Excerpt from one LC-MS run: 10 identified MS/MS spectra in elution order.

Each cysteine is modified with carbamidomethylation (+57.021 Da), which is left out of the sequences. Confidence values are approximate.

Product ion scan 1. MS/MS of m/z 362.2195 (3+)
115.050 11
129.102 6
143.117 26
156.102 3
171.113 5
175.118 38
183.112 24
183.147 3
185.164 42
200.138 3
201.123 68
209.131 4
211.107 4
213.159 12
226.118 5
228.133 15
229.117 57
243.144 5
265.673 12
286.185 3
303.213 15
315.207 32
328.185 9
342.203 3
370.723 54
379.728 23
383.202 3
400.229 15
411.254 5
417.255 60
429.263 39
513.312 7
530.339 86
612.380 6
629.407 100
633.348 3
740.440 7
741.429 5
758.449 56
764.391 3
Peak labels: 629.407 [y(5)], 530.339 [y(4)], 201.123 [internal-VE-CO], 417.255 [y(3)], 229.117 [internal-VE], 758.449 [y(6)], 370.723 [y(6)-H2O++], 185.164 [internal-LV-CO], 429.263 [y(7)++], 315.207 [y(5)++], 143.117 [internal-GL-CO], 379.728 [y(6)++], 400.229 [y(3)-NH3], 303.213 [y(2)], 228.133 [b(3)], 265.673 [y(4)++], 213.159 [internal-LV], 115.050 [b(2)], 328.185 [internal-VEV], 513.312 [y(4)-NH3], 740.440 [y(6)-H2O], 612.380 [y(5)-NH3], 129.102 [y(1)-H2O], 741.429 [y(6)-NH3], 171.113 [internal-GL], 211.107 [internal-VE-H2O], 209.131 [y(3)++], 286.185 [y(2)-NH3], 342.203 [internal-LVE], 200.138 [a(3)]
Sequence: GGLVEVINRK
Confidence: 0.99
Calculated monoisotopic mass: 1083.6400 Da
Bonds covered: 7 of 9
Species: Homo sapiens
Order taken from the database: R9-K10

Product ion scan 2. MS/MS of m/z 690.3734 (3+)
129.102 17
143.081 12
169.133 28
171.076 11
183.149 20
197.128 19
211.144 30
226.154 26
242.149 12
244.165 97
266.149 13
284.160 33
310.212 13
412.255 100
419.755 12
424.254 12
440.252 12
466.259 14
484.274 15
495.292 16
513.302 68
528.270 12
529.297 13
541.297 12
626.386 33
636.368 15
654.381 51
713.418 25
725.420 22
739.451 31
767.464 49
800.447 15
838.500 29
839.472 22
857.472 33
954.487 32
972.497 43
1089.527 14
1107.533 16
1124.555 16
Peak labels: 412.255 [y(4)], 244.165 [y(2)], 513.302 [y(5)], 654.381 [b(7)], 767.464 [b(8)], 972.497 [y(10)], 626.386 [y(6)], 284.160 [internal-PVS], 857.472 [y(9)], 954.487 [y(10)-H2O], 211.144 [b(2)], 838.500 [b(9)], 169.133 [internal-PV-CO], 226.154 [y(2)-H2O], 713.418 [y(7)], 183.149 [a(2)], 197.128 [internal-PV], 129.102 [y(1)-H2O], 495.292 [y(5)-H2O], 484.274 [b(5)], 800.447 [y(8)], 636.368 [b(7)-H2O], 266.149 [internal-PAP], 310.212 [b(3)], 143.081 [internal-AA], 541.297 [internal-PVSSLG], 242.149 [internal-GLA], 528.270 [y(11)-H2O++]
Sequence: LPVSSLGLAASTN(deam)GSSITPAPK
Confidence: 0.98
Calculated monoisotopic mass: 2068.1052 Da
Bonds covered: 14 of 21
Species: Homo sapiens
Order taken from the database: L1-P2, L6-G7, A10-T12, P19-A20, P21-K22

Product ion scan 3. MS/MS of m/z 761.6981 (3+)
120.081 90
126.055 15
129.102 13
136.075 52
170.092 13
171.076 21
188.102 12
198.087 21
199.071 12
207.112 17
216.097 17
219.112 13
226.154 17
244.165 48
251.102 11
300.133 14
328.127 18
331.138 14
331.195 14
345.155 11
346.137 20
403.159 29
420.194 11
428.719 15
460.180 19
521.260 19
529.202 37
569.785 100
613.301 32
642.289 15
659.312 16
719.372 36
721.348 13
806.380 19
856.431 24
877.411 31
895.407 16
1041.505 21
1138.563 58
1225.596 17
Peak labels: 569.785 [y(12)++], 120.081 [F immonium], 1138.563 [y(12)], 136.075 [Y immonium], 244.165 [y(2)], 719.372 [y(7)], 613.301 [y(13)++], 877.411 [b(9)-H2O], 403.159 [b(4)-NH3], 856.431 [y(8)], 198.087 [b(2)-H2O], 1041.505 [y(11)], 346.137 [b(3)-NH3], 460.180 [b(5)-NH3], 521.260 [y(11)++], 806.380 [b(8)-H2O], 216.097 [b(2)], 1225.596 [y(13)], 226.154 [y(2)-H2O], 659.312 [b(7)-H2O], 428.719 [y(8)++], 331.195 [y(3)], 721.348 [y(15)-H2O++], 219.112 [internal-FA], 129.102 [y(1)-H2O], 188.102 [a(2)], 199.071 [b(2)-NH3], 251.102 [internal-YS], 345.155 [b(3)-H2O], 420.194 [internal-PGGAH]
Sequence: QSFGGSLFAYSPGGAHGMLSSPK
Confidence: 0.90
Calculated monoisotopic mass: 2282.0790 Da
Bonds covered: 8 of 22
Species: Homo sapiens
Order taken from the database: Q1-S2, F3-Y10, G13-A15, G17-S20, P22-K23

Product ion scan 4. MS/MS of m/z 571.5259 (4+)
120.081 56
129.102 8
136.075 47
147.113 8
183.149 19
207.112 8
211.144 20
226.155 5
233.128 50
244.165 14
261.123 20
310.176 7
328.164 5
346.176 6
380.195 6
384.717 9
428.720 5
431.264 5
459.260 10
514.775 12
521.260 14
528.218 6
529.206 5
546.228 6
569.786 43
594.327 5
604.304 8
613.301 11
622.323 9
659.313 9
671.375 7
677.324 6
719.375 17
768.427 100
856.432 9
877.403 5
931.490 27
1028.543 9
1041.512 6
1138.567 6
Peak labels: 120.081 [F immonium], 136.075 [Y immonium], 569.786 [y(12)++], 719.375 [y(7)], 521.260 [y(11)++], 244.165 [y(2)], 613.301 [y(13)++], 856.432 [y(8)], 659.313 [b(7)-H2O], 129.102 [y(1)-H2O], 147.113 [y(1)], 677.324 [b(7)], 546.228 [b(6)-H2O], 1041.512 [y(11)], 1138.567 [y(12)], 380.195 [y(12)+++], 428.720 [y(8)++], 226.155 [y(2)-H2O]
Sequence: QSFGGSLFAYSPGGAHGMLSSPK
Confidence: 0.90
Calculated monoisotopic mass: 2282.0790 Da
Bonds covered: 8 of 22
Species: Homo sapiens
Order taken from the database: Q1-L7, F8-Y10, G13-A15, G17-S21

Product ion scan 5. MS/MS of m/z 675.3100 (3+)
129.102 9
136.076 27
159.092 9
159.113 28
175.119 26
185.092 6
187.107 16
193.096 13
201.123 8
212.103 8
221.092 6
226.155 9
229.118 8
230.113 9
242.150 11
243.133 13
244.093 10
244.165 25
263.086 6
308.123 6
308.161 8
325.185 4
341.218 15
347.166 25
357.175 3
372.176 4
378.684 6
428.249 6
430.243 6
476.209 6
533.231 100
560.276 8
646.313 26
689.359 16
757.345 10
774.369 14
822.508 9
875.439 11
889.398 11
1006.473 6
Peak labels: 533.231 [y(5)], 159.113 [a(2)], 136.076 [Y immonium], 646.313 [y(6)], 175.119 [y(1)], 347.166 [y(3)], 187.107 [b(2)], 774.369 [y(7)], 193.096 [internal-YG-CO], 243.133 [internal-LE], 242.150 [internal-QL], 889.398 [y(8)], 757.345 [y(7)-NH3], 244.093 [internal-QD], 201.123 [internal-DL-CO], 229.118 [internal-DL], 476.209 [y(4)], 221.092 [internal-YG], 378.684 [y(7)-H2O++], 372.176 [internal-LEE], 357.175 [internal-QDL]
Sequence: SVLEEYGQDLDQLGEGDR picked at isotope +1
Confidence: 0.85
Calculated monoisotopic mass: 2021.9178 Da
Bonds covered: 8 of 17
Species: Homo sapiens
Order taken from the database: S1-V2, L3-L10, G16-D17

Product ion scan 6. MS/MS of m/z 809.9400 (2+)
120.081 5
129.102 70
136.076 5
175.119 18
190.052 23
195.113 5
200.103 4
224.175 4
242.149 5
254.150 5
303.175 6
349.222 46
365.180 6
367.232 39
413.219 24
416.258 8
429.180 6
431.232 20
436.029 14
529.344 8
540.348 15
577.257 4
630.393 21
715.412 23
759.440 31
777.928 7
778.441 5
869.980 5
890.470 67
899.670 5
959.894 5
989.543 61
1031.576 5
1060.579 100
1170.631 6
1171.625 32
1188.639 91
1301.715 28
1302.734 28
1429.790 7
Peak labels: 1060.579 [y(9)], 1188.639 [y(10)], 890.470 [y(7)], 989.543 [y(8)], 367.232 [b(3)-CH4SO], 1171.625 [y(10)-NH3], 759.440 [y(6)], 1301.715 [y(11)], 413.219 [b(3)-H2O], 190.052 [b(1)], 715.412 [y(12)++], 630.393 [y(5)], 431.232 [b(3)], 175.119 [y(1)], 529.344 [y(4)], 416.258 [y(3)], 303.175 [y(2)], 1170.631 [y(10)-H2O], 242.149 [internal-LQ], 254.150 [b(2)-CH4SO], 200.103 [internal-QA]
Sequence: (ac)-M(ox)KLQAVMETLLQR
Confidence: 0.90
Calculated monoisotopic mass: 1617.8582 Da
Bonds covered: 12 of 12
Species: Homo sapiens
Order taken from the database: none

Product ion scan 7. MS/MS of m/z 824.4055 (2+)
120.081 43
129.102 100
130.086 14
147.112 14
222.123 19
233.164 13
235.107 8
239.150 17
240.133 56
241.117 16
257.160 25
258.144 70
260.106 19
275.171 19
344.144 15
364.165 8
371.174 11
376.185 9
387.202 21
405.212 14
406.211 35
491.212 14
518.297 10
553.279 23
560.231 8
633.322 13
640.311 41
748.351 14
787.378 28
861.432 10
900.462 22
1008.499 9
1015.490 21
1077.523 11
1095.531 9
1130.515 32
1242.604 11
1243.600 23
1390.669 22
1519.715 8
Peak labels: 129.102 [y(1)-H2O], 258.144 [b(2)], 240.133 [b(2)-H2O], 120.081 [F immonium], 640.311 [y(5)], 406.211 [y(3)], 1130.515 [y(9)], 787.378 [y(6)], 257.160 [y(2)-H2O], 553.279 [y(4)], 1243.600 [y(10)], 1390.669 [y(11)], 900.462 [y(7)], 1015.490 [y(8)], 387.202 [b(3)-H2O], 275.171 [y(2)], 260.106 [internal-MQ], 241.117 [b(2)-NH3], 344.144 [internal-LDD], 405.212 [b(3)], 147.112 [y(1)], 130.086 [y(1)-NH3], 748.351 [b(6)], 491.212 [internal-FLDD], 633.322 [b(5)], 1077.523 [b(9)-H2O], 1242.604 [b(10)], 518.297 [b(4)], 861.432 [b(7)], 1095.531 [b(9)], 376.185 [internal-FLD], 1008.499 [b(8)], 235.107 [internal-FS], 1519.715 [y(12)]
Sequence: KEFLDDLFSFMQK
Confidence: 0.99
Calculated monoisotopic mass: 1646.8014 Da
Bonds covered: 12 of 12
Order taken from the database: none

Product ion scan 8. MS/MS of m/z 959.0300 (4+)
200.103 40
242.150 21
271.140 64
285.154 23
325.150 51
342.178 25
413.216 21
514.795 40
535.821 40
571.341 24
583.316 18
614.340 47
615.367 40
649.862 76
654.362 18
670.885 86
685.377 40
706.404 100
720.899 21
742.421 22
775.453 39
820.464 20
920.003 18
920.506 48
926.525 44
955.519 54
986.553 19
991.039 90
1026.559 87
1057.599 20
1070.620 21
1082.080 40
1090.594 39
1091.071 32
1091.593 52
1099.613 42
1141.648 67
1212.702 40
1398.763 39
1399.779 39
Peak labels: 706.404 [b(15)++], 991.039 [y(20)++], 1026.559 [y(21)++], 670.885 [b(14)++], 271.140 [internal-AAQ], 955.519 [y(19)++], 920.506 [y(18)++ 13C], 926.525 [b(20)++], 1212.702 [b(13)], 1082.080 [y(22)-NH3++], 535.821 [b(11)++], 200.103 [internal-AQ], 775.453 [b(8)], 1090.594 [y(22)++], 1398.763 [y(13)], 342.178 [internal-AAQA], 571.341 [b(12)++], 285.154 [internal-AAAA], 242.150 [internal-QL], 1070.620 [b(11)], 820.464 [y(16)++], 1057.599 [y(9)], 986.553 [y(8)], 920.003 [y(18)++]
Sequence: LPVSLAGHPVVAAQAAAVQAAAAQAAVAAQAAALEQLREK picked at isotope +1
Confidence: 0.85
Calculated monoisotopic mass: 3831.1119 Da
Bonds covered: 15 of 39
Species: Homo sapiens
Order taken from the database: L1-H8, P9-V11, A16-V18, A23-Q24, A25-V27, A28-A31, A33-K40

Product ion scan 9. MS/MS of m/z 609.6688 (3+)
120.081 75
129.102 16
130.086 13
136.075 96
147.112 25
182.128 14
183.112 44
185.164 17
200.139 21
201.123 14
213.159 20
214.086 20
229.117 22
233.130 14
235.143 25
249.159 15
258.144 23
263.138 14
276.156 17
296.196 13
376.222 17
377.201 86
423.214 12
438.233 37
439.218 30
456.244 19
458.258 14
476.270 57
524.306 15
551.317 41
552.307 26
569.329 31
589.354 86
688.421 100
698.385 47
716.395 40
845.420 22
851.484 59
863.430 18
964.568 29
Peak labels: 688.421 [y(6)], 136.075 [Y immonium], 377.201 [y(3)], 589.354 [y(5)], 120.081 [F immonium], 851.484 [y(7)], 476.270 [y(4)], 698.385 [b(6)-H2O], 183.112 [internal-VT-H2O], 551.317 [b(5)-H2O], 716.395 [b(6)], 438.233 [b(4)-H2O], 569.329 [b(5)], 439.218 [b(4)-NH3], 964.568 [y(8)], 552.307 [b(5)-NH3], 147.112 [y(1)], 235.143 [internal-YV-CO], 258.144 [y(2)-H2O], 229.117 [internal-LD], 845.420 [b(7)-H2O], 200.139 [a(2)], 213.159 [internal-VL], 456.244 [b(4)], 863.430 [b(7)], 185.164 [internal-VL-CO], 276.156 [y(2)], 376.222 [internal-LYV], 129.102 [y(1)-H2O], 201.123 [internal-VT], 263.138 [internal-YV], 458.258 [y(4)-H2O], 130.086 [y(1)-NH3]
Sequence: QVLDLFM(ox)LYVLVTEK
Confidence: 0.99
Calculated monoisotopic mass: 1825.9900 Da
Bonds covered: 11 of 14
Species: Homo sapiens
Order taken from the database: Q1-D4

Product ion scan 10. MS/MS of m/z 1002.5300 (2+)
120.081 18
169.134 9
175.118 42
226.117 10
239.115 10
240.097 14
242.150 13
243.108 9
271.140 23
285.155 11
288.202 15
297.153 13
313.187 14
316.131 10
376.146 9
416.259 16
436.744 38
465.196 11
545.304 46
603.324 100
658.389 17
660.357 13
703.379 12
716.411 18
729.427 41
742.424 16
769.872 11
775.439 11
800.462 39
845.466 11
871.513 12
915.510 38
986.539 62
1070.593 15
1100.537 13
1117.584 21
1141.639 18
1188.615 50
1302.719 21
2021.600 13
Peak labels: 603.324 [y(5)], 986.539 [y(9)], 1188.615 [y(11)], 175.118 [y(1)], 915.510 [y(8)], 271.140 [internal-AAQ], 1117.584 [y(10)], 716.411 [y(6)], 120.081 [F immonium], 288.202 [y(2)], 313.187 [b(3)], 242.150 [internal-LQ], 316.131 [internal-PMS], 243.108 [internal-QN]
Sequence: ALQQNFLAMAAQLPMSIR picked at isotope +1
Confidence: 0.90
Calculated monoisotopic mass: 2002.0492 Da
Bonds covered: 9 of 17
Species: Homo sapiens
Order taken from the database: A1-Q3, Q4-L7, A11-Q12, P14-S16

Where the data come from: The sample analysed here came from Homo sapiens. The enzyme used for digestion was trypsin. Ions fragmented via HCD.